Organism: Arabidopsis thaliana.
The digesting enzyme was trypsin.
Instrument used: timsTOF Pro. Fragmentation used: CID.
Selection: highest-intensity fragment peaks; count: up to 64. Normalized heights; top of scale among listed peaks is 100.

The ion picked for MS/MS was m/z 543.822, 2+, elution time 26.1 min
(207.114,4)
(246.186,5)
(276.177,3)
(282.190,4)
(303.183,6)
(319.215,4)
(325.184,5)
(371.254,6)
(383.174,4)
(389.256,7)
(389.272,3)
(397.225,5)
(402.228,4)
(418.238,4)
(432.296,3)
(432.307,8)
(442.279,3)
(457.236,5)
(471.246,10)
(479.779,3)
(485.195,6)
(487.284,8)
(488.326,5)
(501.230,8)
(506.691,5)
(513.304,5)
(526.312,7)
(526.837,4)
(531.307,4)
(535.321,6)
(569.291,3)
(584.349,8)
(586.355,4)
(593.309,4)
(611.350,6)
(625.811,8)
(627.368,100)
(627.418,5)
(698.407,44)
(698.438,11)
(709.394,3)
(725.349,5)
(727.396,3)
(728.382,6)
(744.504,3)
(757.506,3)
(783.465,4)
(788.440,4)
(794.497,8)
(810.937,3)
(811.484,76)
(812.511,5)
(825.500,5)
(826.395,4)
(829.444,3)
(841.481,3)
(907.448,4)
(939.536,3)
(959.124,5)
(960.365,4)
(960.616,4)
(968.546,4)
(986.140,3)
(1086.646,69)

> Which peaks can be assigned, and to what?
y2 303.18, y5 627.37, y6 698.41, y7 811.48, y8++ 479.78, b2 276.18, b3 389.26, b3-H2O 371.25, b4-H2O 442.28, p-NH3++ 535.32

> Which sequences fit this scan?
KFLAPLNQR (strong)

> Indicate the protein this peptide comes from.
DEAD-box ATP-dependent RNA helicase 39 (RH39, Q56X76), residues 286 to 294.